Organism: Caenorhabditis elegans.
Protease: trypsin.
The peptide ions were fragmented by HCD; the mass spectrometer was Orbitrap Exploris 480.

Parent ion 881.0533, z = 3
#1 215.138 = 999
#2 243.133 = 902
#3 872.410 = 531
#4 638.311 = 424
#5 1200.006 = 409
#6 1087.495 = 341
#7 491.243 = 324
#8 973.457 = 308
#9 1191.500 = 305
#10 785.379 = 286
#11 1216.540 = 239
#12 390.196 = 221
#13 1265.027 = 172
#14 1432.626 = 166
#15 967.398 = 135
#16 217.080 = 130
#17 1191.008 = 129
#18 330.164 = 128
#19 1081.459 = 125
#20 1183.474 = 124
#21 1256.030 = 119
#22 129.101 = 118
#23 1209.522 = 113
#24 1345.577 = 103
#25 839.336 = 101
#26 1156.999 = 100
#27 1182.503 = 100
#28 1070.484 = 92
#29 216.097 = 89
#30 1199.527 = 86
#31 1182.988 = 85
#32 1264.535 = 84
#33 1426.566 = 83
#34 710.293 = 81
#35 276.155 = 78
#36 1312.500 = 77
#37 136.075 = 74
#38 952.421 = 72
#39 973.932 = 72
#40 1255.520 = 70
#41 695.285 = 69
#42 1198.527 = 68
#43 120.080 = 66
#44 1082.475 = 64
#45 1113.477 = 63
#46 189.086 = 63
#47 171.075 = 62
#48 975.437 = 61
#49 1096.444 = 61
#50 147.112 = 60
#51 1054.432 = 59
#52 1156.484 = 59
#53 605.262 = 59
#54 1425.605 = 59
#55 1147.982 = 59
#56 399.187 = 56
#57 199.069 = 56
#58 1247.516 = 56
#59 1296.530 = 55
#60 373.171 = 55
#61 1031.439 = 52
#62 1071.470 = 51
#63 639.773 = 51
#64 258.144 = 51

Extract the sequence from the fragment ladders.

Converting the precursor at m/z 881.0533 (3+) to neutral mass gives 2640.138 Da.

y ions read from the C-terminal end; the starting point is water plus a proton (19.018):
y1 147.112: +128.094 = K
y2 276.155: +129.043 = E
y3 390.196: +114.041 = N
y4 491.243: +101.047 = T
y5 638.311: +147.068 = F
y6 785.379: +147.068 = F
y7 872.410: +87.031 = S
y8 973.457: +101.047 = T
y9 1087.495: +114.038 = N
y10 1216.540: +129.045 = E
y11 1345.577: +129.037 = E
y12 1432.626: +87.049 = S
MH+ exceeds the last y ion by 1208.52, corresponding to a gap that this step does not resolve

b ladder, starting at 1.007 for a proton, read from the N-terminus:
b2 243.133: +242.126 = possibly E + L/I, or K + N
b3 330.164: +87.031 = S
b? 695.285: +365.121 = a gap that this step does not resolve
b? 952.421: +257.136 = possibly A + W, or E + K, or R + T
b? 1081.459: +129.038 = E
b? 1209.522: +128.063 = Q
b? 1425.605: +216.083 = possibly D + T, or E + S

Putting the steps together: {242.126}S{365.121}{257.136}EQSEENTSFFTNEK. This is not a full sequence.

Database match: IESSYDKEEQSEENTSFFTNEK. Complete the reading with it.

IE weighs 242.127, for the gap of 242.126.
SYD weighs 365.122, for the gap of 365.121.
KE weighs 257.138, for the gap of 257.136.
Its calculated mass is 2640.135 Da, and the precursor gives 2640.138.

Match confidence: 0.99
Fragment matches:
- immonium F, 120.08
- y1-H2O, 129.10
- immonium Y, 136.08
- y1, 147.11
- int. TS-H2O, 171.08
- int. TS, 189.09
- int. ES-H2O, 199.07
- a2, 215.14
- int. QS, 216.10
- int. ES, 217.08
- b2, 243.13
- y2-H2O, 258.14
- y2, 276.16
- b3, 330.16
- y3-NH3, 373.17
- y3, 390.20
- b4-H2O, 399.19
- y4, 491.24
- b10^2, 605.26
- y5, 638.31
- b11-H2O^2, 639.77
- b6, 695.29
- y6, 785.38
- y7, 872.41
- b8, 952.42
- y8, 973.46
- y16^2, 973.93
- y17^2, 1031.44
- y9-NH3, 1070.48
- b9, 1081.46
- y9, 1087.50
- y19-NH3^2, 1147.98
- y19^2, 1156.48
- y20-H2O^2, 1191.01
- b10-H2O, 1191.50
- y10-H2O, 1198.53
- y10-NH3, 1199.53
- y20^2, 1200.01
- b10, 1209.52
- y10, 1216.54
- y21-H2O^2, 1255.52
- y21-H2O^2+i, 1256.03
- y21^2, 1264.54
- y21^2+i, 1265.03
- y11, 1345.58
- b12, 1425.61
- y12, 1432.63